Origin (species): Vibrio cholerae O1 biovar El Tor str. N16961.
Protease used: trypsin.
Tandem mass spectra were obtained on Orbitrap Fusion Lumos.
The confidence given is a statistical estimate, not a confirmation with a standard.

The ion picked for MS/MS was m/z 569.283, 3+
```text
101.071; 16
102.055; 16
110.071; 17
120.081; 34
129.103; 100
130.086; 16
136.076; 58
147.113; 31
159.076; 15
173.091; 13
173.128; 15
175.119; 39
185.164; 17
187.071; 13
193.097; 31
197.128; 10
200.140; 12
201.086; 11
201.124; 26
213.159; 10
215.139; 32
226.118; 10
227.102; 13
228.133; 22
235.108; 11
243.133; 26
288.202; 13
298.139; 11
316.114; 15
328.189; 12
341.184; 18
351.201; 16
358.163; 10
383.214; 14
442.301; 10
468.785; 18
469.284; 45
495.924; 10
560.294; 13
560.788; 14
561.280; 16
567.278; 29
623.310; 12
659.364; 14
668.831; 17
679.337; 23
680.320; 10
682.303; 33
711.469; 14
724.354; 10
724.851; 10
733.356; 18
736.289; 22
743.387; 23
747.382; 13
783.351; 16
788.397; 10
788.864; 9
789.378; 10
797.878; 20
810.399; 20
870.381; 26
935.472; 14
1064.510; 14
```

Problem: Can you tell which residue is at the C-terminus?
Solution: Lysine, symbol K.

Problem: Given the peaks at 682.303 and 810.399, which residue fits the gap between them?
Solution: A difference of 128.096 is observed; it matches lysine (K), residue mass 128.095.

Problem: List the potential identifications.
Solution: GYKDVYGIKDTDGFK
Probability correct: 90%
Close rivals: n/a

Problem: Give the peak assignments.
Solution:
m/z 129.10: y1-H2O
m/z 136.08: Y immonium
m/z 120.08: F immonium
m/z 682.30: y6
m/z 193.10: a2
m/z 147.11: y1
m/z 567.28: y5
m/z 743.39: y13^2
m/z 679.34: y12^2
m/z 810.40: y7
m/z 561.28: b10-H2O^2
m/z 351.20: y3
m/z 130.09: y1-NH3
m/z 495.92: y13^3